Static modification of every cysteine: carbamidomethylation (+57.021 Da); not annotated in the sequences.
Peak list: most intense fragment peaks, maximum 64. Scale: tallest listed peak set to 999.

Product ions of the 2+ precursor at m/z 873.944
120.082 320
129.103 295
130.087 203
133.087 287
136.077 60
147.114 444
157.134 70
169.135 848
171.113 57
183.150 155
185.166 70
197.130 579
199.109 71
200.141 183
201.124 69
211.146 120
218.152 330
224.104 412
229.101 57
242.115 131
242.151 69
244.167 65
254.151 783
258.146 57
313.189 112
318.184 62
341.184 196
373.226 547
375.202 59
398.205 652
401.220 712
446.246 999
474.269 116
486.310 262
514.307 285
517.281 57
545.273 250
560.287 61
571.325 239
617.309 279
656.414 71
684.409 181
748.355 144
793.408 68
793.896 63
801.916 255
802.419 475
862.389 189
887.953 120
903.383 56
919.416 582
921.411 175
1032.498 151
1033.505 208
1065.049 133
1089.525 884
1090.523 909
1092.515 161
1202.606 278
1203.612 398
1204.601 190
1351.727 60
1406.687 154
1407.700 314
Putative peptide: (carb)-TPVGFIGLGNMGNPMAK
Match confidence: 0.99
Alternative assignments: none close
Modified residues: carbamylation on the N-terminus; Monoisotopic mass: 1745.8593 Da; Explained intensity: 78%; Backbone bonds with an ion: 15 of 16; Source protein: 3-hydroxyisobutyrate dehydrogenase, mitochondrial (HIBADH, P31937); Position in protein: 40-56; Organism: Homo sapiens; Measured neutral mass: 1745.873 Da
Fragment matches: 147.114 y1, 218.152 y2, 446.246 y4, 560.287 y5, 617.309 y6, 748.355 y7, 862.389 y8, 919.416 y9, 1032.498 y10, 1089.525 y11, 1202.606 y12, 1406.687 y14, 801.916 y16 2+, 242.115 b2, 341.184 b3, 398.205 b4, 545.273 b5, 129.103 y1-H2O, 130.087 y1-NH3, 200.141 y2-H2O, 201.124 y2-NH3, 793.408 y16-NH3 2+, 224.104 b2-H2O, 313.189 a3, 517.281 a5, 169.135 internal PV-CO, 171.113 internal IG, 197.130 internal PV, 229.101 internal PM, 254.151 internal PVG, 318.184 internal GFI, 375.202 internal GFIG, 401.220 internal PVGF, 514.307 internal PVGFI, 571.325 internal PVGFIG, 120.082 imm F, 802.419 y16 2+ isotope, 1090.523 y11 isotope, 1203.612 y12 isotope

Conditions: organism=Homo sapiens. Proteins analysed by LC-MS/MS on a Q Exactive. Conditions of this sample: method: Q Exactive, LC-MS/MS. Proteins were proteolysed with trypsin. Dissociation method: HCD.